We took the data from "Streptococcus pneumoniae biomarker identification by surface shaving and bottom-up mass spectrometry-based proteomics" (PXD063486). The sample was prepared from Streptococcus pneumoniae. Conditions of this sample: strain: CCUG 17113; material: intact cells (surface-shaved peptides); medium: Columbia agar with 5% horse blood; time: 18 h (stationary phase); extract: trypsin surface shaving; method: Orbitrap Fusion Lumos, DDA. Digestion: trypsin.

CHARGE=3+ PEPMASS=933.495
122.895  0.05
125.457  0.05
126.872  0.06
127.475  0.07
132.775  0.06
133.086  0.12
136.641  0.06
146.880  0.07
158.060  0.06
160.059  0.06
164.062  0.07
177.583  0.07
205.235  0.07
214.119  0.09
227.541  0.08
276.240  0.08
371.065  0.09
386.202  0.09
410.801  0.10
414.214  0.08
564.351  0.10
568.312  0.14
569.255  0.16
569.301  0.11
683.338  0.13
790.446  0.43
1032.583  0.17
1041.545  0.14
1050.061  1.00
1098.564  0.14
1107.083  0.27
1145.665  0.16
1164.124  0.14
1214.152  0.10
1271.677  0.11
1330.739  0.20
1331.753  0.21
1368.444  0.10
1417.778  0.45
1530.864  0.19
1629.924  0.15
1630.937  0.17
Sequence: TGVNTLNPQDEVLSGQLNKPELLYR
Certainty: fairly confident
PTMs: none; Calculated mass: 2797.4610 Da; Intensity explained: 72%; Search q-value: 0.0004
Identified fragments: 564.351 [y4], 790.446 [y6], 1032.583 [y8], 1145.665 [y9], 1330.739 [y11], 1417.778 [y12], 1530.864 [y13], 1629.924 [y14], 1050.061 [y18^2], 1107.083 [y19^2], 1214.152 [y21^2], 1041.545 [y18-NH3^2], 1098.564 [y19-NH3^2], 568.312 [b6-H2O], 683.338 [b7-NH3], 214.119 [internal VN], 386.202 [internal LSGQ], 569.255 [internal PQDEV], 1331.753 [y11+i], 1630.937 [y14+i]